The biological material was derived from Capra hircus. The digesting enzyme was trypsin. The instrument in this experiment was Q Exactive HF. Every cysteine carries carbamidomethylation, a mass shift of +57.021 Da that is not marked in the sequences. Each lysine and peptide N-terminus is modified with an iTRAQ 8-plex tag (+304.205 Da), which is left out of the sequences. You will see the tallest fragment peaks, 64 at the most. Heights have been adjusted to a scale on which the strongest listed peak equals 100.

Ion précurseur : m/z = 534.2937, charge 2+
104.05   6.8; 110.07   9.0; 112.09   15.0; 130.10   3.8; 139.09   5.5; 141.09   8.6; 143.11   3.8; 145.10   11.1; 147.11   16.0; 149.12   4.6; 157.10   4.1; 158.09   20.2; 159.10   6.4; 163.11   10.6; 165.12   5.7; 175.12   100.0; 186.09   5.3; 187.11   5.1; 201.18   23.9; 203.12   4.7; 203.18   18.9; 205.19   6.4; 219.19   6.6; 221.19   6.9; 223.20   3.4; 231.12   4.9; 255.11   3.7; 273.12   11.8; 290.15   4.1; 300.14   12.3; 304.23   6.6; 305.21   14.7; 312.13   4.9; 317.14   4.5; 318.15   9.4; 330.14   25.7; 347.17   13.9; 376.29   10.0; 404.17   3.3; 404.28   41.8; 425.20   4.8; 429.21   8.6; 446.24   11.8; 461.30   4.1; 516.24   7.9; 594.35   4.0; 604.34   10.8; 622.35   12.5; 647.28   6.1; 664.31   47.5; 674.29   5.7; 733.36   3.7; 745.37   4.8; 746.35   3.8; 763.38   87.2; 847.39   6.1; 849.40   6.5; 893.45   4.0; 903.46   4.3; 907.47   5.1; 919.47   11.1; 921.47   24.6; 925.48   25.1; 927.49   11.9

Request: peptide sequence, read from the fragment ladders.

Neutral precursor mass: 1066.573 Da, from m/z 534.2937 at charge 2+.

y series, read from the C-terminus, starting from water plus a proton (19.018):
y1 175.12: +156.10 = R
y2 290.15: +115.03 = D
y3 347.17: +57.02 = G
y4 446.24: +99.07 = V
y6 664.31: +218.07 = a gap (could be A + M(+15.99), or M + S, in either order)
From the last y ion to the whole peptide (MH+): 403.27 = V with the terminal +304.21

The b series is read from the N-terminus and starts from a proton (1.007):
b1 404.28: +403.27 = V with the terminal +304.21
b3 622.35: +218.07 = a gap (could be A + M(+15.99), or M + S, in either order)

Combined: V[218.07 Da]VGDR. These steps give only the mass of each gap.

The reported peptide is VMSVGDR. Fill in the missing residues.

218.07 Da is MS, whose residues add up to 218.073.
Whole peptide: calculated 1066.575 Da, measured 1066.573.

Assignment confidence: very likely, 95%
Ion assignments:
Imm-M: 104.05
Imm-R-NH3: 112.09
internal VG: 157.10
y1-NH3: 158.09
y1: 175.12
internal SV: 187.11
y2-NH3: 273.12
y2: 290.15
internal MSV-H2O: 300.14
internal MSV: 318.15
y3-NH3: 330.14
y3: 347.17
a1: 376.29
b1: 404.28
y4-NH3: 429.21
y4: 446.24
y5-NH3: 516.24
a3: 594.35
b3-H2O: 604.34
b3: 622.35
y6-NH3: 647.28
y6: 664.31